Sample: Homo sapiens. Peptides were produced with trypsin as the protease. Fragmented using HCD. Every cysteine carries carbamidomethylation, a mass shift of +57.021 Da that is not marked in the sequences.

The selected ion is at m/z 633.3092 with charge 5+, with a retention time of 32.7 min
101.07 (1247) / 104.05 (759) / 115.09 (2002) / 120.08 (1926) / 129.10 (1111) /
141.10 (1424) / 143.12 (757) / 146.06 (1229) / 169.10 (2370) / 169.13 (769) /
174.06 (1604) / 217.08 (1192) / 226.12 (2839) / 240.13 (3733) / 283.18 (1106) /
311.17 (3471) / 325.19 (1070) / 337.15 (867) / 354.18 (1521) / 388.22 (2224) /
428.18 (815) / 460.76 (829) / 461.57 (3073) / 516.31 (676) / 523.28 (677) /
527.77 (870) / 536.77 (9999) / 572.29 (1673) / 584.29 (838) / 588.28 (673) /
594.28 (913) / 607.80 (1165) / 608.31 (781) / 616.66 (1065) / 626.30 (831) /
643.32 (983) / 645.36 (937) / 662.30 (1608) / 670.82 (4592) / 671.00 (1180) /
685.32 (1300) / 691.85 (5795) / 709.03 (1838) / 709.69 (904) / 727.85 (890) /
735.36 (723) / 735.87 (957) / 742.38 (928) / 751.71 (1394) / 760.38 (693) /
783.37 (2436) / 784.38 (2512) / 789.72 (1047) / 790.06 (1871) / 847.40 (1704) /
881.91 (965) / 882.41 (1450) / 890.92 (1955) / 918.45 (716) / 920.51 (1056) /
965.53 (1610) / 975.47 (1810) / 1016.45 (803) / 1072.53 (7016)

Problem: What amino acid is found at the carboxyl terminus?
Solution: Lysine, written K.

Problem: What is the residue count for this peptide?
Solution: Residues: 31.

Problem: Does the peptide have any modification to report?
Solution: Yes. On the peptide: acetylation on the N-terminus.

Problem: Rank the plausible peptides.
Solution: [Acetyl]-MEEGGRDKAPVQPQQSPAAAPGGTDEKPSGK 0.99

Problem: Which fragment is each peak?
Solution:
y4	388.22
y5	516.31
y6	645.36
y7	760.38
y9	918.45
y10	975.47
y11	1072.53
y11(2+)	536.77
y12(2+)	572.29
y13(2+)	607.80
y14(2+)	643.32
y15(2+)	691.85
y15(3+)	461.57
y16(2+)	735.36
b1	174.06
b9	1016.45
b12(2+)	670.82
b14(2+)	783.37
b15(2+)	847.40
b16(2+)	890.92
b16(3+)	594.28
y1-18	129.10
y7-18	742.38
y11-18(2+)	527.77
b12-17(2+)	662.30
b16-18(2+)	881.91
b16-17(2+)	882.41
a1	146.06
internal AP-28	141.10
internal AP	169.10
internal TD	217.08
internal QP	226.12
internal PAA	240.13
internal PAAA	311.17
internal PVQ	325.19
internal QPQ	354.18
internal PGGTD	428.18
imm Q	101.07
imm M	104.05
y16(2+) 13C	735.87